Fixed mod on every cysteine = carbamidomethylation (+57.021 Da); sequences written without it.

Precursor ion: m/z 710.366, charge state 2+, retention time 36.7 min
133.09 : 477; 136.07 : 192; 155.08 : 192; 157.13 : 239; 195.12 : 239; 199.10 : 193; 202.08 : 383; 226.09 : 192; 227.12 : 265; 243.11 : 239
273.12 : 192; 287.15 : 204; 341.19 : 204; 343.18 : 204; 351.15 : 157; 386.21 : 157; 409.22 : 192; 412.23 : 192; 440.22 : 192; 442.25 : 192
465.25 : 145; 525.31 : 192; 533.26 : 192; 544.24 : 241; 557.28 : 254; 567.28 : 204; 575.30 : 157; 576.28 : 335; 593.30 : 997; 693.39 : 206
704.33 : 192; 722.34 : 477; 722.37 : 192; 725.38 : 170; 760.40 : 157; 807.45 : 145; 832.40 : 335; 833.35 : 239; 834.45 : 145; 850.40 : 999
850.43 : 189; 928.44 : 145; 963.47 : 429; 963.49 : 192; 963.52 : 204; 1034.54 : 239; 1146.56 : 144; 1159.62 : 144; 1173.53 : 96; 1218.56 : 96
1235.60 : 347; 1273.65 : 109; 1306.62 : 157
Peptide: LASNALQEPSSFR
Match confidence: 99%
Modifications: none | Calculated monoisotopic mass: 1418.7154 Da | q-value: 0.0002 | Protein: 3'-5' RNA helicase YTHDC2 (Ythdc2, B2RR83) | Organism: Mus musculus | Precursor neutral mass: 1418.717 Da | Residues whose order the peaks leave open: S3-N4, P9-S10, S11-R13
Peaks accounted for: y3 409.22, y5 593.30, y6 722.34, y7 850.40, y8 963.49, y9 1034.54, y11 1235.60, y12 1306.62, b4 386.21, y5-H2O 575.30, y5-NH3 576.28, y6-H2O 704.33, y7-H2O 832.40, y11-NH3 1218.56, b5-NH3 440.22, a2 157.13

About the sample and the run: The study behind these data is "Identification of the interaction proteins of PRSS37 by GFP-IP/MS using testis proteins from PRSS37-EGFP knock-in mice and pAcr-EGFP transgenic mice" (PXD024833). The origin of the sample is Mus musculus. The sample: material: testis; genotype: pAcr-EGFP transgenic; extract: anti-GFP immunoprecipitation. The peptides come from proteins digested with trypsin. Measurements were performed with TripleTOF 5600 as the instrument.